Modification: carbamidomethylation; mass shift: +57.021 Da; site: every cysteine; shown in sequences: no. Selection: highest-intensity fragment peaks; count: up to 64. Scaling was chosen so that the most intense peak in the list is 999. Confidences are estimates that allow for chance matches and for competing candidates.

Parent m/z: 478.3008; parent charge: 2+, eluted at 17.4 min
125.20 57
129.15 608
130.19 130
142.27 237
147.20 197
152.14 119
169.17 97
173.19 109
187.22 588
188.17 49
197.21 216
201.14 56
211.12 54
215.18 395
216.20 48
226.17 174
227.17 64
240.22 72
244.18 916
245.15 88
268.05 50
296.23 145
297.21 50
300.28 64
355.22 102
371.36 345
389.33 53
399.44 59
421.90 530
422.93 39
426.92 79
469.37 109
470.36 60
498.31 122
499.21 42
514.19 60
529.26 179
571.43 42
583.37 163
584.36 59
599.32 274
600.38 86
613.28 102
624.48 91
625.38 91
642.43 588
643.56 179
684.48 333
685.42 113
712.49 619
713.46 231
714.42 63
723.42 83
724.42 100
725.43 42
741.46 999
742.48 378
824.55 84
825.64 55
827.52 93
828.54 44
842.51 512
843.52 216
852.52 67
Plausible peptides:
* LTGIAQPKK: 90%
* ENKVKIPK: 5%
The fragments do not clearly separate these candidates.
Formula: C43H78N12O12
Precursor mass error: +0.9 ppm
Matched intensity: 57%
Precursor neutral mass: 954.587 Da
Order not shown by the fragments: A5-Q6, P7-K8
Fragment matches, taking the likeliest candidate: [(129.15, "y1-H2O"), (147.20, "y1"), (187.22, "a2"), (197.21, "b2-H2O"), (215.18, "b2"), (244.18, "a3"), (355.22, "y3-NH3"), (371.36, "y7²⁺"), (421.90, "y8²⁺"), (469.37, "p-H2O²⁺"), (571.43, "y5"), (584.36, "b6"), (684.48, "y6"), (685.42, "y6 iso1"), (724.42, "y7-NH3"), (725.43, "y7-NH3 iso1"), (741.46, "y7"), (742.48, "y7 iso1"), (824.55, "y8-H2O"), (825.64, "y8-H2O iso1"), (842.51, "y8"), (843.52, "y8 iso1")]

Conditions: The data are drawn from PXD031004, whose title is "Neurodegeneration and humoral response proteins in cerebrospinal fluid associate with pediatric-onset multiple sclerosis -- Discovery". Sample species: Homo sapiens. Recorded for this sample: material: cerebrospinal fluid; time: first demyelinating attack. The protease used was trypsin. Instrument | Orbitrap Fusion. Expect fragment mass errors of up to 0.5 m/z.